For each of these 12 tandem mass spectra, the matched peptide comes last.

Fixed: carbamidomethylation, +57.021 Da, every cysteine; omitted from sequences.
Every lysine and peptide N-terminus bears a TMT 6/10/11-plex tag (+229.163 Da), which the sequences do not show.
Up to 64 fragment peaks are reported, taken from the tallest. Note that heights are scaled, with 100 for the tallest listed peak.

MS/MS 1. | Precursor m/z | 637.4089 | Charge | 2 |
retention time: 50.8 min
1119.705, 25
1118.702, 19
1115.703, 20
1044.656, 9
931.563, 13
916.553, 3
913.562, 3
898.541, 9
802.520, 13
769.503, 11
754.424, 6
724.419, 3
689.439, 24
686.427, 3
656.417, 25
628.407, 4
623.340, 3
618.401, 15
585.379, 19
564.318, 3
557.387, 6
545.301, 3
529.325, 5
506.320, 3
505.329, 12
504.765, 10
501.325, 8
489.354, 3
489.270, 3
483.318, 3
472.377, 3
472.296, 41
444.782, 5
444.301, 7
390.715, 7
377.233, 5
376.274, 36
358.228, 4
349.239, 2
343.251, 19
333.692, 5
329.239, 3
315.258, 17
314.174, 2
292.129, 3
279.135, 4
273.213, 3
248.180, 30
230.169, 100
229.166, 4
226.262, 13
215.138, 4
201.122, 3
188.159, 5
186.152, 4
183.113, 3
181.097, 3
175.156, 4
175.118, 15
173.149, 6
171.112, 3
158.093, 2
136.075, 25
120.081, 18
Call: LEIALEK
Confidence: confident
Elemental formula: C53[13C]8H106N10[15N]2O16
Backbone bonds with an ion: 6 of 6
Residues the ladder does not order: none
Fragment matches:
mz,ion
376.27,y1 +K
618.40,y3 +LE
689.44,y4 +A
802.52,y5 +I
931.56,y6 +E
343.25,b1 +L
472.30,b2 +E
585.38,b3 +I
656.42,b4 +A
769.50,b5 +L
898.54,b6 +E
913.56,y6-H2O
315.26,a1
444.30,a2
557.39,a3
628.41,precursor-H2O²⁺
230.17,intact tag

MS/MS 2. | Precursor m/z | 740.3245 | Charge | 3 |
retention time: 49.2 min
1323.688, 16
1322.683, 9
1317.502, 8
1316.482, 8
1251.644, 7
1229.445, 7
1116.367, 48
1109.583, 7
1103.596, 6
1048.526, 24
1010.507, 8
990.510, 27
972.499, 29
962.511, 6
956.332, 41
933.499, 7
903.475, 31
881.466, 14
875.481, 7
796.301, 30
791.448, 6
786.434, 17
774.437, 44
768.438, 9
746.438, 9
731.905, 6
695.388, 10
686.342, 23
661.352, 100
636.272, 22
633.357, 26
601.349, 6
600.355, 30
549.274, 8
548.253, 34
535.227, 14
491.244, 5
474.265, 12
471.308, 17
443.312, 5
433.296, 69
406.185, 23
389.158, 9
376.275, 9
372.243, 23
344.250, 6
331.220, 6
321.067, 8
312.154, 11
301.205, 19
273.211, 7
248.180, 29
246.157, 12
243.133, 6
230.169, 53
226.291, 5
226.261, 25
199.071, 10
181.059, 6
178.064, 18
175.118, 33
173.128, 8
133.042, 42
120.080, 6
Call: TCGLLESLCCCTECAR
Confidence: confident
Elemental formula: C83[13C]4H148N25[15N]O31S5
Backbone bonds with an ion: 14 of 15
Residues the ladder does not order: G3-L4
Fragment matches:
mz,ion
175.12,y1 +R
246.16,y2 +A
406.19,y3 +C
535.23,y4 +E
636.27,y5 +T
796.30,y6 +C
956.33,y7 +C
1116.37,y8 +C
1229.45,y9 +L
1316.48,y10 +S
331.22,b1 +T
491.24,b2 +C
661.35,b4 +GL
774.44,b5 +L
903.48,b6 +E
990.51,b7 +S
1103.60,b8 +L
389.16,y3-NH3
972.50,b7-H2O
633.36,a4
746.44,a5
875.48,a6
962.51,a7
243.13,int(LE)
321.07,int(CC)
133.04,immonium C(cam)
230.17,intact tag

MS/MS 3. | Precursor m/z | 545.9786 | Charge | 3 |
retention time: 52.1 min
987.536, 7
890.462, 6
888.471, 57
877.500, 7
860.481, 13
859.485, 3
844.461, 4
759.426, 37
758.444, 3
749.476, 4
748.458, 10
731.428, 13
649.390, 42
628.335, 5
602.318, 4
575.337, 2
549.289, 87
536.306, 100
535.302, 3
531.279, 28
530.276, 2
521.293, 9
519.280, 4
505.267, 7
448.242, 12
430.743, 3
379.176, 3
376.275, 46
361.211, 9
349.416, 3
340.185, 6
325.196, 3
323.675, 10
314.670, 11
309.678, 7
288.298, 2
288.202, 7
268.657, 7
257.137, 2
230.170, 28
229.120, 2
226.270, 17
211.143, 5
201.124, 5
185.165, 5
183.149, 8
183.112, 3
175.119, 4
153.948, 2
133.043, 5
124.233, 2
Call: MSTPIEVLCK
Confidence: confident
Elemental formula: C66[13C]8H128N14[15N]2O20S2
Backbone bonds with an ion: 8 of 9
Residues the ladder does not order: P4-I5
Fragment matches:
mz,ion
376.28,y1 +K
536.31,y2 +C
268.66,y2²⁺
649.39,y3 +L
325.20,y3²⁺
748.46,y4 +V
877.50,y5 +E
361.21,b1 +M
448.24,b2 +S
549.29,b3 +T
759.43,b5 +PI
888.47,b6 +E
987.54,b7 +V
519.28,y2-NH3
731.43,y4-NH3
859.49,y5-H2O
860.48,y5-NH3
430.74,y5-NH3²⁺
531.28,b3-H2O
628.34,b4-H2O
521.29,a3
183.15,int(PI-CO)
201.12,int(EV-CO)
211.14,int(PI)
229.12,int(EV)
340.19,int(PIE)
133.04,immonium C(cam)
230.17,intact tag

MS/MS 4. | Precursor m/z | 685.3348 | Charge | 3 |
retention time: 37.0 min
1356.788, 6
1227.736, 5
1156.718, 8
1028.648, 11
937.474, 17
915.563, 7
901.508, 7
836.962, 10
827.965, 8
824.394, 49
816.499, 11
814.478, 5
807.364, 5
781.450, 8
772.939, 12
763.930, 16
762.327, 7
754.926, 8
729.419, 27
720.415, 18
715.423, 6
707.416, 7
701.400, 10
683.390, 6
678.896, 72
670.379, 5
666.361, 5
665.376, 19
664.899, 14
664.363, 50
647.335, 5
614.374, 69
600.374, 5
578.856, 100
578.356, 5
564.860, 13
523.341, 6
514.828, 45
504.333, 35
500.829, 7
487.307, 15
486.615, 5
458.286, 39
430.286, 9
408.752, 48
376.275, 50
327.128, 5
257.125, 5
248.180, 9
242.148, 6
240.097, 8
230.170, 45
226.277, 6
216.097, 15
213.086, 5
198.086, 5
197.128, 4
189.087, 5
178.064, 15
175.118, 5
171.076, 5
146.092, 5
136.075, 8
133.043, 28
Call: ISPSSLSNNYNNMNNR
Confidence: probable
Elemental formula: C81[13C]4H137N26[15N]O30S
Backbone bonds with an ion: 7 of 15
Residues the ladder does not order: I1-S2, P3-S4, N8-Y10, N11-N15
Fragment matches:
mz,ion
175.12,y1 +R
762.33,y6
430.29,b2 +IS
614.37,b4 +PS
701.40,b5 +S
814.48,b6 +L
901.51,b7 +S
683.39,b5-H2O
136.08,immonium Y
230.17,intact tag

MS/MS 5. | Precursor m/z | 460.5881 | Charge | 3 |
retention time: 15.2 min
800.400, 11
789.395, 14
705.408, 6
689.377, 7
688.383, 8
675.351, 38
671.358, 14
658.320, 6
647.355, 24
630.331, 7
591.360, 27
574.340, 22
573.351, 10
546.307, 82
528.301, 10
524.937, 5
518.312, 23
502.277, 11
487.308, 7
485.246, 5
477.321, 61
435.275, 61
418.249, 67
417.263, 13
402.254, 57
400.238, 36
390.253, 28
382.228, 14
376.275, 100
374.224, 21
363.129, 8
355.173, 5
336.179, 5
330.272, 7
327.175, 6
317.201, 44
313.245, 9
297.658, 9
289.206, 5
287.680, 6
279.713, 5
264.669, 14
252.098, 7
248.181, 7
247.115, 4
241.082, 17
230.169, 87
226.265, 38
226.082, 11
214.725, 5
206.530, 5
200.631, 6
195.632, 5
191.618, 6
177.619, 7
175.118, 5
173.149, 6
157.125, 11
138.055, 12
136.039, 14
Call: STQENNTK
Confidence: confident
Elemental formula: C51[13C]8H100N14[15N]2O21
Backbone bonds with an ion: 7 of 7
Residues the ladder does not order: none
Fragment matches:
mz,ion
376.28,y1 +K
477.32,y2 +T
591.36,y3 +N
705.41,y4 +N
317.20,b1 +S
418.25,b2 +T
546.31,b3 +Q
675.35,b4 +E
789.40,b5 +N
573.35,y3-H2O
574.34,y3-NH3
688.38,y4-NH3
400.24,b2-H2O
528.30,b3-H2O
658.32,b4-NH3
289.21,a1
390.25,a2
518.31,a3
647.36,a4
230.17,intact tag

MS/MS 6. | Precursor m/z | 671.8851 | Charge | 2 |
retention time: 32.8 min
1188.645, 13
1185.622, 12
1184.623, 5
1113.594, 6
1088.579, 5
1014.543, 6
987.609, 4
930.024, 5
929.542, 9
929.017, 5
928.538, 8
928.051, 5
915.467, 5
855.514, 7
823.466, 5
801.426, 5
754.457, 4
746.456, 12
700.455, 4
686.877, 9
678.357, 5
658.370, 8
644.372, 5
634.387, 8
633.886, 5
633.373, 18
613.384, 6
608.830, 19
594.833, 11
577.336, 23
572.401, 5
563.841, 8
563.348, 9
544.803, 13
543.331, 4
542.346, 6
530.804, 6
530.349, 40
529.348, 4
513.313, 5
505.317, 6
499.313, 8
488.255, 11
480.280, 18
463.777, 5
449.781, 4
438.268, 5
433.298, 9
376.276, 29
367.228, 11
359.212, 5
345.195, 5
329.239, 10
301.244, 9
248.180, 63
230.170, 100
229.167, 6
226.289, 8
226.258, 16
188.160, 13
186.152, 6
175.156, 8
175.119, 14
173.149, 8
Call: VVNALEAQNR
Confidence: probable
Elemental formula: C54[13C]4H100N17[15N]O18
Backbone bonds with an ion: 6 of 9
Residues the ladder does not order: L5-E6, A7-N9
Fragment matches:
mz,ion
175.12,y1 +R
488.26,y4 +AQN
801.43,y7 +ALE
915.47,y8 +N
1014.54,y9 +V
329.24,b1 +V
542.35,b3 +VN
613.38,b4 +A
855.51,b6 +LE
301.24,a1
230.17,intact tag

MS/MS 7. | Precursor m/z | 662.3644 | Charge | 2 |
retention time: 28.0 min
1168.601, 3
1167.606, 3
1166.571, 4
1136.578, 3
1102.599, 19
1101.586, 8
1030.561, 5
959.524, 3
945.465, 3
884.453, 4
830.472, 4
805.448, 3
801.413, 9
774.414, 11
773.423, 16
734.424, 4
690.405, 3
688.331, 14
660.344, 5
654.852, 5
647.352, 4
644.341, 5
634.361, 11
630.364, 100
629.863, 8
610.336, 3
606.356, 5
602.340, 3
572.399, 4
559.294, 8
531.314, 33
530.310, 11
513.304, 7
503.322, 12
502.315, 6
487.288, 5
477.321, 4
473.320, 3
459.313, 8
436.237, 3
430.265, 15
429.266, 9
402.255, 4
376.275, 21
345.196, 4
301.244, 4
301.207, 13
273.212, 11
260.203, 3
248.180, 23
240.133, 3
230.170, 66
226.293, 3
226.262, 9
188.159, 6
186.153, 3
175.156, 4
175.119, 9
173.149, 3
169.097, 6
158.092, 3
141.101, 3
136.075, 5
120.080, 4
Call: AEEEIM[+15.9949]K
Confidence: probable
Elemental formula: C51[13C]8H100N10[15N]2O19S
Backbone bonds with an ion: 5 of 6
Residues the ladder does not order: none
Fragment matches:
mz,ion
376.28,y1 +K
301.21,b1 +A
559.29,b3 +EE
688.33,b4 +E
801.41,b5 +I
459.31,y2-CH4SO
572.40,y3-CH4SO
959.52,y6-CH4SO
884.45,b6-CH4SO
273.21,a1
402.26,a2
660.34,a4
773.42,a5
630.36,precursor-CH4SO²⁺
230.17,intact tag

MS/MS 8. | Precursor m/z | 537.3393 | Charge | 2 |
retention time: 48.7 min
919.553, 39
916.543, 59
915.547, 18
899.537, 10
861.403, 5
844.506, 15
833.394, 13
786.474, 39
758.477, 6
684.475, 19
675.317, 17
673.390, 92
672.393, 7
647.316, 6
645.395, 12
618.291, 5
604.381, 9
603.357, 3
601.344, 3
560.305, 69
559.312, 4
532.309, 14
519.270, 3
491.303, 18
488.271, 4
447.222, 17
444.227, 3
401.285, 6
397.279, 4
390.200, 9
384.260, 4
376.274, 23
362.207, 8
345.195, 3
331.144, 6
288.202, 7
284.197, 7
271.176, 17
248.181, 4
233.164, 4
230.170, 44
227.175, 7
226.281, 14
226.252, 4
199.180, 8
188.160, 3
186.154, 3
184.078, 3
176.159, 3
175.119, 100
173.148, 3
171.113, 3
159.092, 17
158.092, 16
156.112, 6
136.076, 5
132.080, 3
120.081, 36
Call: CGLLLLR
Confidence: confident
Elemental formula: C45[13C]4H89N12[15N]O11S
Backbone bonds with an ion: 6 of 6
Residues the ladder does not order: none
Fragment matches:
mz,ion
175.12,y1 +R
288.20,y2 +L
401.29,y3 +L
684.48,y6 +GLL
390.20,b1 +C
447.22,b2 +G
560.31,b3 +L
673.39,b4 +L
786.47,b5 +L
158.09,y1-NH3
271.18,y2-NH3
384.26,y3-NH3
362.21,a1
532.31,a3
645.40,a4
758.48,a5
171.11,int(GL)
199.18,int(LL-CO)
227.18,int(LL)
284.20,int(GLL)
397.28,int(GLLL)
230.17,intact tag

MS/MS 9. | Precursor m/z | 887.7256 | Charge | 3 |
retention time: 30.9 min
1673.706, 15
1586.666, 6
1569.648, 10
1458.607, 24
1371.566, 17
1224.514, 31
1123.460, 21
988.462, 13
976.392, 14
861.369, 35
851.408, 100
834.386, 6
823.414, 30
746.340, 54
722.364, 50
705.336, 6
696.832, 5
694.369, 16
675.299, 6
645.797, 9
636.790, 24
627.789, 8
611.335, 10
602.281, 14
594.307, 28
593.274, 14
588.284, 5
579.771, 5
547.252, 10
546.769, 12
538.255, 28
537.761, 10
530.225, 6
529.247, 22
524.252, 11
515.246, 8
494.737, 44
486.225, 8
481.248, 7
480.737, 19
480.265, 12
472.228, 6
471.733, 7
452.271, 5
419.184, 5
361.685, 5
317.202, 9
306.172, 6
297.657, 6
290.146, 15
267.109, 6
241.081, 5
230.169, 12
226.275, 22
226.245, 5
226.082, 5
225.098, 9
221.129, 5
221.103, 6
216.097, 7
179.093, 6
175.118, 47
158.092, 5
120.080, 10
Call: SYNQEHSQSFTFDDAQQEDR
Confidence: confident
Elemental formula: C109[13C]4H162N31[15N]O43
Backbone bonds with an ion: 19 of 19
Residues the ladder does not order: none
Fragment matches:
mz,ion
175.12,y1 +R
290.15,y2 +D
419.18,y3 +E
547.25,y4 +Q
675.30,y5 +Q
746.34,y6 +A
861.37,y7 +D
976.39,y8 +D
1123.46,y9 +F
1224.51,y10 +T
1371.57,y11 +F
1458.61,y12 +S
1586.67,y13 +Q
1673.71,y14 +S
317.20,b1 +S
480.27,b2 +Y
594.31,b3 +N
722.36,b4 +Q
851.41,b5 +E
988.46,b6 +H
494.74,b6²⁺
538.26,b7²⁺ +S
602.28,b8²⁺ +Q
645.80,b9²⁺ +S
158.09,y1-NH3
530.23,y4-NH3
1569.65,y13-NH3
705.34,b4-NH3
834.39,b5-NH3
486.23,b6-NH3²⁺
593.27,b8-H2O²⁺
636.79,b9-H2O²⁺
452.27,a2
694.37,a4
823.41,a5
216.10,int(SQ)
225.10,int(HS)
267.11,int(EH)
120.08,immonium F
230.17,intact tag

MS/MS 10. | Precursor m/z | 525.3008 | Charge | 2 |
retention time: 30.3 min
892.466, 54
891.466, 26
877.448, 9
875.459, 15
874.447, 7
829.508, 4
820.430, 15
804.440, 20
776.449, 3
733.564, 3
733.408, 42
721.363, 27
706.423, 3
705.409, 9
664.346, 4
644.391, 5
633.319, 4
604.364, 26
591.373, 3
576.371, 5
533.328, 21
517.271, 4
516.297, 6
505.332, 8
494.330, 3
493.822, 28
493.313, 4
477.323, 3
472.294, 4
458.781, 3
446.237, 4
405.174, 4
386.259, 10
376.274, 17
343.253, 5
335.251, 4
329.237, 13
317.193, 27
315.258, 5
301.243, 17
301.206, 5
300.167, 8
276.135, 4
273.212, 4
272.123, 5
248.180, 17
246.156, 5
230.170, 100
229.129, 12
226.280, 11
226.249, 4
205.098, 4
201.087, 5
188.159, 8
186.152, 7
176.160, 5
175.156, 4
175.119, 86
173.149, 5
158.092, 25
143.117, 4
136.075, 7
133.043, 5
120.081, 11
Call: VGFAEAAR
Confidence: confident
Elemental formula: C44[13C]4H77N12[15N]O13
Backbone bonds with an ion: 7 of 7
Residues the ladder does not order: none
Fragment matches:
mz,ion
175.12,y1 +R
246.16,y2 +A
317.19,y3 +A
446.24,y4 +E
517.27,y5 +A
664.35,y6 +F
721.36,y7 +G
329.24,b1 +V
386.26,b2 +G
533.33,b3 +F
604.36,b4 +A
733.41,b5 +E
804.44,b6 +A
158.09,y1-NH3
229.13,y2-NH3
300.17,y3-NH3
301.24,a1
505.33,a3
576.37,a4
705.41,a5
776.45,a6
516.30,precursor-H2O²⁺
201.09,int(AE)
205.10,int(GF)
272.12,int(AEA)
276.14,int(GFA)
405.17,int(GFAE)
120.08,immonium F
230.17,intact tag

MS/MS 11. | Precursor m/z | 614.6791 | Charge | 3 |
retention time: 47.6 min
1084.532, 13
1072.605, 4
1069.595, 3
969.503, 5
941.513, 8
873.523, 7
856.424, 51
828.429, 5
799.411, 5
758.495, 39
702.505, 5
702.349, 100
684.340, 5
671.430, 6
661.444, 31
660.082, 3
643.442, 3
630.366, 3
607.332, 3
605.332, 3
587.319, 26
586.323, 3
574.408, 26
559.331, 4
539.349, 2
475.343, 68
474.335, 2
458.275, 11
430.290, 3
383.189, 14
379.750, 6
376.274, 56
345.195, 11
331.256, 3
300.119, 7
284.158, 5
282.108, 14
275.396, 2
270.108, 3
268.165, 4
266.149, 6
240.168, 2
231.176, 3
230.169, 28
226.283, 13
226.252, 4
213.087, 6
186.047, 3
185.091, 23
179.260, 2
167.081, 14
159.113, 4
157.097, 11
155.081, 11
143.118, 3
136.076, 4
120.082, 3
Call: DLEDPGIDPSVVK
Confidence: confident
Elemental formula: C76[13C]8H138N16[15N]2O27
Backbone bonds with an ion: 12 of 12
Residues the ladder does not order: none
Fragment matches:
mz,ion
376.27,y1 +K
475.34,y2 +V
574.41,y3 +V
661.44,y4 +S
758.50,y5 +P
379.75,y5²⁺
873.52,y6 +D
345.20,b1 +D
458.28,b2 +L
587.32,b3 +E
702.35,b4 +D
799.41,b5 +P
856.42,b6 +G
969.50,b7 +I
1084.53,b8 +D
684.34,b4-H2O
430.29,a2
559.33,a3
828.43,a6
941.51,a7
155.08,int(PG)
157.10,int(PS-CO)
167.08,int(PS-H2O)
185.09,int(PS)
213.09,int(DP)
266.15,int(PSV-H2O)
268.17,int(PGI)
270.11,int(DPG)
282.11,int(DPS-H2O)
284.16,int(PSV)
300.12,int(DPS)
383.19,int(DPGI)
230.17,intact tag

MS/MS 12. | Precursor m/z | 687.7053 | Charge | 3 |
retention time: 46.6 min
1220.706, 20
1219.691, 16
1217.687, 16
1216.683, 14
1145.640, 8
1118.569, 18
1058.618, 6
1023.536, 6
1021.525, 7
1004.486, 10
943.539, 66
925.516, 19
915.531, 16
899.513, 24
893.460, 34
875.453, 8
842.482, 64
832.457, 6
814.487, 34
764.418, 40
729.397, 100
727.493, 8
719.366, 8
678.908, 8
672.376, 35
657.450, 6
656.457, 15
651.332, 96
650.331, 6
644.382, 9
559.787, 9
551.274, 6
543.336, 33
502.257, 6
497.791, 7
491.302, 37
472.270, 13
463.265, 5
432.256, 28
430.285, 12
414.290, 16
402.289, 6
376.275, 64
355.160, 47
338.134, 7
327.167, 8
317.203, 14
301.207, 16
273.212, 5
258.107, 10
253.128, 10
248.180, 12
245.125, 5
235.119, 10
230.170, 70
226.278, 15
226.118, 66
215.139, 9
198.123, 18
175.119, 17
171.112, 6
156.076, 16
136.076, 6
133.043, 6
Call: ALEEGLTPQEICDK
Confidence: confident
Elemental formula: C83[13C]8H151N19[15N]2O30S
Backbone bonds with an ion: 13 of 13
Residues the ladder does not order: none
Fragment matches:
mz,ion
376.28,y1 +K
491.30,y2 +D
651.33,y3 +C
764.42,y4 +I
893.46,y5 +E
1021.53,y6 +Q
1118.57,y7 +P
559.79,y7²⁺
301.21,b1 +A
414.29,b2 +L
543.34,b3 +E
672.38,b4 +E
729.40,b5 +G
842.48,b6 +L
875.45,y5-H2O
1004.49,y6-NH3
502.26,y6-H2O²⁺
551.27,y7-NH3²⁺
925.52,b7-H2O
273.21,a1
644.38,a4
814.49,a6
171.11,int(GL)
198.12,int(PQ-CO)
215.14,int(LT)
226.12,int(PQ)
258.11,int(QE)
327.17,int(TPQ)
355.16,int(PQE)
133.04,immonium C(cam)
230.17,intact tag

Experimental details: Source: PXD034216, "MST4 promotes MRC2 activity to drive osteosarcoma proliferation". Species: Homo sapiens. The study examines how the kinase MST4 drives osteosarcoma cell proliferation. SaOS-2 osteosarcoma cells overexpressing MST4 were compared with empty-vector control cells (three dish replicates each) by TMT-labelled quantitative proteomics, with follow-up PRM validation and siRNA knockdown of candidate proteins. The sample: strain: SaOS-2; material: osteosarcoma cells; tmt mix: MST4 overexpression and empty vector control, three replicates each. Digestion enzyme: trypsin. The peptide ions were fragmented by HCD; the mass spectrometer was Orbitrap Fusion.